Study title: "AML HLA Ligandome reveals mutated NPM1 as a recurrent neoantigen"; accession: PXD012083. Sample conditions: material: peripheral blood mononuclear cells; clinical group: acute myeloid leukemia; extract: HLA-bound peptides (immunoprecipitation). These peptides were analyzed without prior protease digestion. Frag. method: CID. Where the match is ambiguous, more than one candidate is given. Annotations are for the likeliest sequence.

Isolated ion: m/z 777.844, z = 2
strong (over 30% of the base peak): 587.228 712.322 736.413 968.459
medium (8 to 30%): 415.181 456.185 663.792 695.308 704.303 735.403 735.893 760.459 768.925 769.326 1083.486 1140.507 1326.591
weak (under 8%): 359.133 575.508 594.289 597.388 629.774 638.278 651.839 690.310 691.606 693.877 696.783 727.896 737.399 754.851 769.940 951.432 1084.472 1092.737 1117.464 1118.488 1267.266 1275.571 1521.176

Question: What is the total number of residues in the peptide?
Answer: 13 residues long.

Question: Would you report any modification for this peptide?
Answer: No.

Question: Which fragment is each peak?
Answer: y5 594.289 | y8 968.459 | y9 1083.486 | y10 1140.507 | y11 1326.591 | y11++ 663.792 | y12++ 712.322 | b3 415.181 | b5 587.228 | b11 1275.571 | b11++ 638.278 | b12++ 695.308 | y8-NH3 951.432 | b11-NH3++ 629.774 | prec-NH3++ 769.326 | int(WGD) 359.133 | int(PWGD) 456.185

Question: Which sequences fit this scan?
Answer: {"MPWGDPNYRSANF": 0.99}